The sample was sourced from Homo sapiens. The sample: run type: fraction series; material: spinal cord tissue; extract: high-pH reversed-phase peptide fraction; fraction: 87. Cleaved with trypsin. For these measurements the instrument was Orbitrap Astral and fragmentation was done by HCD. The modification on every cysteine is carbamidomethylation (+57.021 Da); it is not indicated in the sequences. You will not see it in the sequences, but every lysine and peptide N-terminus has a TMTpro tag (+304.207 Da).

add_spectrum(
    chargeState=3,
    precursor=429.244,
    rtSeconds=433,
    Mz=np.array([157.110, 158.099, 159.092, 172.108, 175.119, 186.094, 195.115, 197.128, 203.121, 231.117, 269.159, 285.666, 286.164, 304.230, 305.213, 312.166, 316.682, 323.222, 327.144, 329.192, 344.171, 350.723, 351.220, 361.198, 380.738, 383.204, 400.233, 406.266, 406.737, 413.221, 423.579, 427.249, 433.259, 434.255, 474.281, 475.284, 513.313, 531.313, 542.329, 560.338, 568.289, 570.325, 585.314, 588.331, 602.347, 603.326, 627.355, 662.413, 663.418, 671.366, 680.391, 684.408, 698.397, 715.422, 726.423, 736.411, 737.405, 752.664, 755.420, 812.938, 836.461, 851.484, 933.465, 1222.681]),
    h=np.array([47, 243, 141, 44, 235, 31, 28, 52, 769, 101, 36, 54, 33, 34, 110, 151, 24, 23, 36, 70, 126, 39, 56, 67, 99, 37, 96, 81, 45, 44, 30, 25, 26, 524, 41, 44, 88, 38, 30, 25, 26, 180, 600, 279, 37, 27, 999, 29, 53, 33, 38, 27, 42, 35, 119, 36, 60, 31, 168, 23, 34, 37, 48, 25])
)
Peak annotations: y4 = 585.31, b1 = 434.26, b3 = 588.33, y1 = 175.12, b3-H2O = 570.33, y6 = 755.42, immonium W = 159.09, y2-NH3 = 344.17, whole tag = 305.21, a1 = 406.27, y2 = 361.20, y1-H2O = 157.11, y5 = 698.40, y3 = 474.28, b2 = 531.31, y4-NH3 = 568.29, a3 = 560.34
Putative peptide: EPGLQ(-17.03)IWR (moderate)